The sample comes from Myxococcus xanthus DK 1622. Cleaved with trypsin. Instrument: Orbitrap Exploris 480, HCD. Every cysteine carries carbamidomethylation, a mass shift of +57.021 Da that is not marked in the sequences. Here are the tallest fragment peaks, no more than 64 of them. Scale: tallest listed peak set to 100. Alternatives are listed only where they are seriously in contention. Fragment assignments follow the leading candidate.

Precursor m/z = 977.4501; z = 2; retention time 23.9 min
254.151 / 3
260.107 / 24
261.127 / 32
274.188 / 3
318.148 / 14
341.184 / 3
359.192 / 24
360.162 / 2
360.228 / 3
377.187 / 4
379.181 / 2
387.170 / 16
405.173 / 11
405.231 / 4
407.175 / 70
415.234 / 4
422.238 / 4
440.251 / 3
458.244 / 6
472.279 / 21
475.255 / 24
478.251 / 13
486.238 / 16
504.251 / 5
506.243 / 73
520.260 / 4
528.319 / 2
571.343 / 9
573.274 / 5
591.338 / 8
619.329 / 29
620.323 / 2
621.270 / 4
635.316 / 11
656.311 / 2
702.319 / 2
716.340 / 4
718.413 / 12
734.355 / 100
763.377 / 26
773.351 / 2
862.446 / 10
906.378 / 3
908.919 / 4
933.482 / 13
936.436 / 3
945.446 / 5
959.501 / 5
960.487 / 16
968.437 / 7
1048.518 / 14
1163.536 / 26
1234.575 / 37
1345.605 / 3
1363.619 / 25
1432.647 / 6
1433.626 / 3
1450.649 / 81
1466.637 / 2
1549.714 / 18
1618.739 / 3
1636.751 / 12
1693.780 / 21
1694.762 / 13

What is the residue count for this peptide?
18 amino acid residues.

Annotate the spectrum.
274.188 (y2 +VR), 405.231 (y3 +M), 635.316 (y5 +ET), 763.377 (y6 +Q), 862.446 (y7 +V), 933.482 (y8 +A), 1048.518 (y9 +D), 1163.536 (y10 +D), 1234.575 (y11 +A), 1363.619 (y12 +E), 1450.649 (y13 +S), 1549.714 (y14 +V), 1636.751 (y15 +S), 1693.780 (y16 +G), 261.127 (b2 +M[Oxidation]L), 318.148 (b3 +G), 504.251 (b5 +SV), 1345.605 (y12-H2O), 1432.647 (y13-H2O), 1433.626 (y13-NH3), 1618.739 (y15-H2O), 254.151 (b3-CH4SO), 341.184 (b4-CH4SO), 387.170 (b4-H2O), 440.251 (b5-CH4SO), 486.238 (b5-H2O), 573.274 (b6-H2O), 702.319 (b7-H2O), 773.351 (b8-H2O), 945.446 (precursor-CH4SO^2+), 968.437 (precursor-H2O^2+)

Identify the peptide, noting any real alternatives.
M[Oxidation]LGSVSEADDAVQETMVR
Certainty: 0.99
Runners-up: nothing close